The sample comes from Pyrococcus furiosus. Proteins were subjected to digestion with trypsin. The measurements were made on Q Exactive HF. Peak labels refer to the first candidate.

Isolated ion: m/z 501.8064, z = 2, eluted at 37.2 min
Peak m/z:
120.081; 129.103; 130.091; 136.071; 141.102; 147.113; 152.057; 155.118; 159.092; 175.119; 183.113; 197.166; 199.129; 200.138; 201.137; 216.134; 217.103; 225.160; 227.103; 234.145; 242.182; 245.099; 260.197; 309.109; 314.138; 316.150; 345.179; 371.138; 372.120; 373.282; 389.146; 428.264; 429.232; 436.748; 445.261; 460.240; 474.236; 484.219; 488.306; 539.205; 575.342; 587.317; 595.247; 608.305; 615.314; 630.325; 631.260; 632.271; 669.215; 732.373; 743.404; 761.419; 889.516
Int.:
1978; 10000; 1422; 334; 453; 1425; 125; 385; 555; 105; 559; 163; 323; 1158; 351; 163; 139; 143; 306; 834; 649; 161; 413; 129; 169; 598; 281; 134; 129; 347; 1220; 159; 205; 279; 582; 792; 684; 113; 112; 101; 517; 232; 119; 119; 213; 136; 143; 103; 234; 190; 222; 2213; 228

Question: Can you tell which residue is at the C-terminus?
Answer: K, that is, lysine.

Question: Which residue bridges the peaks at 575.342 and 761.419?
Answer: The gap is 186.077, which matches tryptophan (W), residue mass 186.079.

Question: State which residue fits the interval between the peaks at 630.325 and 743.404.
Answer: The distance between the peaks is 113.079, which fits the residue mass of leucine or isoleucine (L/I), 113.084.

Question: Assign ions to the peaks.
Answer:
y1	147.113
y2	260.197
y3	373.282
y4	488.306
y5	575.342
y6	761.419
y7	889.516
y7++	445.261
b2	242.182
b3	428.264
b5	630.325
b6	743.404
y1-H2O	129.103
y7-NH3++	436.748
b2-NH3	225.160
int(SDL)	316.150
int(WSD-H2O)	371.138
int(WSD)	389.146
int(SDLI)	429.232
immonium W	159.092

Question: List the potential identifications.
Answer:
  LKWSDLIK: confident, 99%

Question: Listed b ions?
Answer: b2, b3, b5 and b6.

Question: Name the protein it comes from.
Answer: DNA-directed RNA polymerase subunit beta (PF1564, Q8U0M3), residues 599 to 606.